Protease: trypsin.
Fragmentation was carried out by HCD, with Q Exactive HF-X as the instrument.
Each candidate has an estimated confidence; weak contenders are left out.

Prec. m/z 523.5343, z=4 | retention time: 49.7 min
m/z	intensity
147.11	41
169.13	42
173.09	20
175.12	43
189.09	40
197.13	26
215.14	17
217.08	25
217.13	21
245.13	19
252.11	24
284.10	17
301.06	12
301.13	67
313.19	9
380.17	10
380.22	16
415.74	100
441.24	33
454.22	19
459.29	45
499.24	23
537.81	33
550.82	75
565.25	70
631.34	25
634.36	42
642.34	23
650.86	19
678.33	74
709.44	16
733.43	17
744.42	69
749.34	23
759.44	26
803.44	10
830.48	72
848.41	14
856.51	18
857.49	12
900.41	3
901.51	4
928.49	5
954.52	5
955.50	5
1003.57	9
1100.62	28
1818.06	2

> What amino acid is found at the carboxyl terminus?
K, lysine.

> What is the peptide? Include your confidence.
NHQGQLIAEPFFHLPSKK (prob. 0.99)

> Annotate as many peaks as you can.
m/z 147.11: y(1)
m/z 252.11: b(2)
m/z 313.19: PSK internal
m/z 380.17: b(3)
m/z 459.29: y(4)
m/z 550.82: y(9)^2
m/z 565.25: b(5)
m/z 642.34: y(11)-17^2
m/z 650.86: y(11)^2
m/z 678.33: b(6)
m/z 709.44: y(6)
m/z 856.51: y(7)
m/z 1003.57: y(8)
m/z 1100.62: y(9)

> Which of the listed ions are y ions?
y1, y4, y6, y7, y8, y9 and y11.